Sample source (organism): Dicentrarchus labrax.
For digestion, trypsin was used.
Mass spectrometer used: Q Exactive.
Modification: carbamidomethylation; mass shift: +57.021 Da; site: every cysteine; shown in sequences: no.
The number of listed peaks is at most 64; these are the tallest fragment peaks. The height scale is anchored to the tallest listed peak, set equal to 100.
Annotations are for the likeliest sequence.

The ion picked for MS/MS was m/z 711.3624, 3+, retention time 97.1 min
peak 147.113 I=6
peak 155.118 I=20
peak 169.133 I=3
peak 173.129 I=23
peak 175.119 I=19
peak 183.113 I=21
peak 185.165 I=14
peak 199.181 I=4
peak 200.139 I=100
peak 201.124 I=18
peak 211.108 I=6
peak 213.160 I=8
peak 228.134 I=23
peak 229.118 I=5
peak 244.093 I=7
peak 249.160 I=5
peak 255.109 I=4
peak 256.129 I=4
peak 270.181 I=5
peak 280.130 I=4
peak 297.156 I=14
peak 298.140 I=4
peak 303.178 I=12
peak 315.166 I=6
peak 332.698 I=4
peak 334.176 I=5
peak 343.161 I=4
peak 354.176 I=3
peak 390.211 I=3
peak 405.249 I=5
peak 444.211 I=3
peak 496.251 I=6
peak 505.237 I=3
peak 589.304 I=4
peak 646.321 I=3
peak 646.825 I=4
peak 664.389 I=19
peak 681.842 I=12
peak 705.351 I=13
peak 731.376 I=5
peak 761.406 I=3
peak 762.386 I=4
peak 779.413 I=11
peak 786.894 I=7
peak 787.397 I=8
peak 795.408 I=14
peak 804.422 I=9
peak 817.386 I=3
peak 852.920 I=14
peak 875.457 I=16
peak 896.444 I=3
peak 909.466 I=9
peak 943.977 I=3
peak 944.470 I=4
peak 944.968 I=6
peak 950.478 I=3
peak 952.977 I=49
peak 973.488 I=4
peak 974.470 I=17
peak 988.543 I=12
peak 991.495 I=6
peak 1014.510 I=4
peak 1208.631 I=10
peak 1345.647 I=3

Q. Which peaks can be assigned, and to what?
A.
- y1 +R, 175.119
- y5, 664.389
- y5^2, 332.698
- y6 +D, 779.413
- y6^2, 390.211
- y8 +PD, 991.495
- y8^2, 496.251
- y10^2 +SV, 589.304
- y11^2 +N, 646.321
- y12^2 +A, 681.842
- y13^2 +V, 731.376
- y14^2 +Q, 795.408
- y15^2 +D, 852.920
- y16^2 +L, 909.466
- y17^2 +S, 952.977
- b2 +NI, 228.134
- b3 +S, 315.166
- y6-H2O, 761.406
- y6-NH3, 762.386
- y8-H2O, 973.488
- y8-NH3, 974.470
- y12-NH3, 1345.647
- y14-NH3^2, 786.894
- y17-H2O^2, 943.977
- y17-NH3^2, 944.470
- b2-NH3, 211.108
- b3-H2O, 297.156
- b3-NH3, 298.140
- a2, 200.139
- int(IS-CO), 173.129
- int(IS-H2O), 183.113
- int(IS), 201.124
- int(LD), 229.118
- int(DQ), 244.093
- int(YIG), 334.176
- int(DQV), 343.161
- int(SLDQ), 444.211
- y11^2 iso1, 646.825
- y14-NH3^2 iso1, 787.397
- y17-NH3^2 iso1, 944.968

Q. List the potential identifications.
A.
1. NISLDQVANSVPDDYIGRR (0.99)

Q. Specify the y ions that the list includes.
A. y1, y5, y6, y8, y10, y11, y12, y13, y14, y15, y16 and y17.